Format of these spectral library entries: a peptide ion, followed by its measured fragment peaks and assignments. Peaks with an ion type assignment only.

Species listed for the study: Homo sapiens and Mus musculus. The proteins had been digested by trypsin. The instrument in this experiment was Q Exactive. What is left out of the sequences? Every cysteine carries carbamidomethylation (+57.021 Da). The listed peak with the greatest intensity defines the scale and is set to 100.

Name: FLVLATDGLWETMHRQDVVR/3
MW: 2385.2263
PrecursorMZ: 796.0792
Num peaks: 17
175.1183 29 y1
185.1642 33 int(LV-CO)
213.1584 28 int(LV)
233.1637 65 a2
261.1585 79 b2
326.2419 12 int(LVL)
360.2259 28 b3
373.2543 14 y3
571.2927 9 y9++
728.8605 9 y11++
813.9091 70 y13++
871.4195 21 y14++
921.9457 57 y15++
948.4649 10 y16-H2O++
957.4634 100 y16++
1014.0067 96 y17++
1063.5422 74 y18++
Confidence: 99%